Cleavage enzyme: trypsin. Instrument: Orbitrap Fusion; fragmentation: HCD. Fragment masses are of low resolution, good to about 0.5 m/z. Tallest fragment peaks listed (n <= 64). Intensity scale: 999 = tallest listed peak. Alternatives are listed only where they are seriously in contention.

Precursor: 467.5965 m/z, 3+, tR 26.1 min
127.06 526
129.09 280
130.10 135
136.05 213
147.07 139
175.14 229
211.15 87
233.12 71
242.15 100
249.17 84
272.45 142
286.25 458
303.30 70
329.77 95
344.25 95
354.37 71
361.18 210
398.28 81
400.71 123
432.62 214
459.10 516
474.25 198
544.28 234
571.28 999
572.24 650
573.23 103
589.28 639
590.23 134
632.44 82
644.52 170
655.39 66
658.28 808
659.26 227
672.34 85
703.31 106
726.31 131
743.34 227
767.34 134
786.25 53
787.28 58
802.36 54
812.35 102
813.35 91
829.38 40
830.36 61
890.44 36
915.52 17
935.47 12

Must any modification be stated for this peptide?
Yes, namely carbamylation on K7.

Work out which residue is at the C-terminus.
It is arginine (R).

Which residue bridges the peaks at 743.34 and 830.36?
A residue mass of 87.03, that of serine (S), matches the observed gap of 87.02.

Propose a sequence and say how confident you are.
ARSGSIK[+43.0058]SPIWR 0.90

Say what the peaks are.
{"y1": 175.14, "b2-NH3": 211.15, "y4++": 286.25, "y5++": 329.77, "y2": 361.18, "b5": 459.10, "y3": 474.25, "y9++ or a6": 544.28, "y4": 571.28, "y5": 658.28, "y5 M+1": 659.26, "b7-NH3": 726.31, "b7": 743.34, "a8": 802.36, "b8-H2O or y6-NH3": 812.35, "y6": 829.38, "b8": 830.36}